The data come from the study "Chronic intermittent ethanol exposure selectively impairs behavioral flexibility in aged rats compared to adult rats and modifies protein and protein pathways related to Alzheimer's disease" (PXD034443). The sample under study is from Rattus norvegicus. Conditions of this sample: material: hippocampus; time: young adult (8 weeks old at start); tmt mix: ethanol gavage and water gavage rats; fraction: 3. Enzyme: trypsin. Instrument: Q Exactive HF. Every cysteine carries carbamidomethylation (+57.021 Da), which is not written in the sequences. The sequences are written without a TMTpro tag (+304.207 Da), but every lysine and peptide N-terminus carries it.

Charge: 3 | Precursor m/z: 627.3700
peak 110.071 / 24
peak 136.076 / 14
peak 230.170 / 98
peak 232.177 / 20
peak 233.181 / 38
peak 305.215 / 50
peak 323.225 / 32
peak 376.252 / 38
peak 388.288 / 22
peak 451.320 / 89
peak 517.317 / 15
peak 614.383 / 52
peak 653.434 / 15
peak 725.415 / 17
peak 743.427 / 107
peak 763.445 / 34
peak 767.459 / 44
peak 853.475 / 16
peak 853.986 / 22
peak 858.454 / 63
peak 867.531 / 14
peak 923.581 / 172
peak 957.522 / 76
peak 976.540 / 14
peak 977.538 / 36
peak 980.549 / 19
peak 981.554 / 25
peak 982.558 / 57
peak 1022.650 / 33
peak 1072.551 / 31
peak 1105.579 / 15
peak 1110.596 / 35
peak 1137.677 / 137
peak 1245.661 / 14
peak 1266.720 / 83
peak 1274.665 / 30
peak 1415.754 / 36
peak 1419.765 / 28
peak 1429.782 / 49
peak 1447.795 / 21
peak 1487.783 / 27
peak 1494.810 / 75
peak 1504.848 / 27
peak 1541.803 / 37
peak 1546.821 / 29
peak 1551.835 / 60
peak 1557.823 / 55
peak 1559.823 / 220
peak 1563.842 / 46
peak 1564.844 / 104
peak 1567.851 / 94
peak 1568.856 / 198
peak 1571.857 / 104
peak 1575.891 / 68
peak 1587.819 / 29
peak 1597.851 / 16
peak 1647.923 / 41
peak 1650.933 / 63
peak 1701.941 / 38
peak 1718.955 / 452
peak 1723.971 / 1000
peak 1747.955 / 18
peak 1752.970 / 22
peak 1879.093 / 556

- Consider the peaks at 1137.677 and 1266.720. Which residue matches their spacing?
  The separation is 129.043, consistent with glutamate (E) at residue mass 129.043.

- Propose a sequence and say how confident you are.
  AKDVDEYK [0.99]

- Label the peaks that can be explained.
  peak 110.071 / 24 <unknown>
peak 136.076 / 14 <imm. Y>
peak 230.170 / 98 <unknown>
peak 232.177 / 20 <unknown>
peak 233.181 / 38 <unknown>
peak 305.215 / 50 <whole tag>
peak 323.225 / 32 <unknown>
peak 376.252 / 38 <b1>
peak 388.288 / 22 <unknown>
peak 451.320 / 89 <y1>
peak 517.317 / 15 <unknown>
peak 614.383 / 52 <y2>
peak 653.434 / 15 <unknown>
peak 725.415 / 17 <y3-H2O>
peak 743.427 / 107 <y3>
peak 763.445 / 34 <unknown>
peak 767.459 / 44 <unknown>
peak 853.475 / 16 <unknown>
peak 853.986 / 22 <unknown>
peak 858.454 / 63 <y4>
peak 867.531 / 14 <unknown>
peak 923.581 / 172 <b3>
peak 957.522 / 76 <y5>
peak 976.540 / 14 <unknown>
peak 977.538 / 36 <unknown>
peak 980.549 / 19 <unknown>
peak 981.554 / 25 <unknown>
peak 982.558 / 57 <unknown>
peak 1022.650 / 33 <b4>
peak 1072.551 / 31 <y6>
peak 1105.579 / 15 <unknown>
peak 1110.596 / 35 <unknown>
peak 1137.677 / 137 <b5>
peak 1245.661 / 14 <unknown>
peak 1266.720 / 83 <b6>
peak 1274.665 / 30 <unknown>
peak 1415.754 / 36 <unknown>
peak 1419.765 / 28 <unknown>
peak 1429.782 / 49 <b7>
peak 1447.795 / 21 <unknown>
peak 1487.783 / 27 <unknown>
peak 1494.810 / 75 <unknown>
peak 1504.848 / 27 <y7>
peak 1541.803 / 37 <unknown>
peak 1546.821 / 29 <unknown>
peak 1551.835 / 60 <unknown>
peak 1557.823 / 55 <unknown>
peak 1559.823 / 220 <unknown>
peak 1563.842 / 46 <unknown>
peak 1564.844 / 104 <unknown>
peak 1567.851 / 94 <unknown>
peak 1568.856 / 198 <unknown>
peak 1571.857 / 104 <unknown>
peak 1575.891 / 68 <unknown>
peak 1587.819 / 29 <unknown>
peak 1597.851 / 16 <unknown>
peak 1647.923 / 41 <unknown>
peak 1650.933 / 63 <unknown>
peak 1701.941 / 38 <unknown>
peak 1718.955 / 452 <unknown>
peak 1723.971 / 1000 <unknown>
peak 1747.955 / 18 <unknown>
peak 1752.970 / 22 <unknown>
peak 1879.093 / 556 <unknown>

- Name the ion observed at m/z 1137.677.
  Identity of m/z 1137.677: b5 - the first 5 residues (AKDVD), charge 1+.

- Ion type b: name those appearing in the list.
  b1, b3, b4, b5, b6 and b7.

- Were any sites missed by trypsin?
  The count is 1, after K2.

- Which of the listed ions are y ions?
  y1, y2, y3, y4, y5, y6 and y7.